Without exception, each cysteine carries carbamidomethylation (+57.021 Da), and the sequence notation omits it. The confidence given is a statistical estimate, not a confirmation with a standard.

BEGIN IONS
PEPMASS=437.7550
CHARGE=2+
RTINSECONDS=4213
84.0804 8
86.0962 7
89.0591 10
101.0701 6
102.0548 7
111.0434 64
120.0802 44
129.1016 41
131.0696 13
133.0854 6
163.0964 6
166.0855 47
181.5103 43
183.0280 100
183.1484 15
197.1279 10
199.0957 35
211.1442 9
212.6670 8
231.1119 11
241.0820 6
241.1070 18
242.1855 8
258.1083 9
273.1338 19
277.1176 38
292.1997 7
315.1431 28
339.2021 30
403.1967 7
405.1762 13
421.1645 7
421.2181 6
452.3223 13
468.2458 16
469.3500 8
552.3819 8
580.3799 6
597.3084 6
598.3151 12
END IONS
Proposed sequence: KLPIQEF
Confidence: good, 95%
Molecular formula: C42H67N9O11; Precursor error: -0.6 ppm; Share of listed intensity explained: 32%; Bonds covered: 4 of 6; Protein match: Flap endonuclease 1 (FEN1, P39748); Protein positions: 201-207; Organism: Homo sapiens; Neutral mass: 873.495 Da; Specificity: one end was not made by the enzyme; Residues whose order the peaks leave open: K1-L2, P3-I4
Peak identities: immonium K-NH3 = 84.08, immonium L/I = 86.10, immonium Q = 101.07, immonium E = 102.05, immonium F = 120.08, y1 = 166.09, b2 = 242.19, y2-H2O = 277.12, internal-PIQ = 339.20, y3-H2O = 405.18, b4 = 452.32, internal-PIQE = 468.25, b5 = 580.38

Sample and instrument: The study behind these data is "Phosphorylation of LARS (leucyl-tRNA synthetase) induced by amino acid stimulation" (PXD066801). The sample was sourced from Homo sapiens. Conditions of this sample: strain: HEK293T; material: cells; genotype: overexpression of FLAG-tagged LARS; extract: anti-FLAG affinity purification, in-gel digest of LARS band. The protease used was trypsin. The peptides were measured on Orbitrap Eclipse.